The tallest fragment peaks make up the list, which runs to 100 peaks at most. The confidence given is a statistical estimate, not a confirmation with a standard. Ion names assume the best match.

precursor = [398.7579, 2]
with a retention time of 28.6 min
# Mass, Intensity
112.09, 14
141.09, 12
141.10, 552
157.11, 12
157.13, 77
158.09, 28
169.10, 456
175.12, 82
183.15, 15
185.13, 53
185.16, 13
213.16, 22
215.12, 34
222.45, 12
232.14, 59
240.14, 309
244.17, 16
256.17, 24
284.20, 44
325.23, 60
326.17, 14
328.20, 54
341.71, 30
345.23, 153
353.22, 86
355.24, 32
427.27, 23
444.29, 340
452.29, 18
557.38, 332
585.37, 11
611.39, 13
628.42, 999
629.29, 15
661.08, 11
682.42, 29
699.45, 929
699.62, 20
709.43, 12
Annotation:
m/z 175.12: y1 +R
m/z 232.14: y2 +G
m/z 345.23: y3 +L
m/z 444.29: y4 +V
m/z 557.38: y5 +L
m/z 628.42: y6 +A
m/z 699.45: y7 +A
m/z 169.10: b2 +PA
m/z 240.14: b3 +A
m/z 353.22: b4 +L
m/z 452.29: b5 +V
m/z 157.11: y1-H2O
m/z 158.09: y1-NH3
m/z 215.12: y2-NH3
m/z 328.20: y3-NH3
m/z 427.27: y4-NH3
m/z 611.39: y6-NH3
m/z 141.10: a2
m/z 325.23: a4
m/z 157.13: int. AL-CO
m/z 185.13: int. AL
m/z 185.16: int. LV-CO
m/z 213.16: int. LV
m/z 256.17: int. AAL
m/z 284.20: int. ALV
m/z 355.24: int. AALV
m/z 112.09: imm R-NH3
Suggested sequence: PAALVLGR
Confidence: very high
Precursor mass error: +5.7 ppm
Explained intensity: 96%
Bond coverage: 7 of 7
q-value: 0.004
Protein match: Uncharacterized protein (C3Y92_15200, A0A4P6HQD7)
Neutral mass: 795.501 Da

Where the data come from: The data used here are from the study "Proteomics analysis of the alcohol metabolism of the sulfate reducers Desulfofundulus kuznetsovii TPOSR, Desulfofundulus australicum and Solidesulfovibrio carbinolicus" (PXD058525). The sample: material: cells; genotype: wild type; treatment: electron donor: methanol; dose: 20 mM; medium: sulfate basal medium with cobalt and vitamin B12; time: mid-exponential phase. The peptides come from proteins digested with trypsin. MS instrument: Orbitrap Exploris 480 | fragmentation: HCD.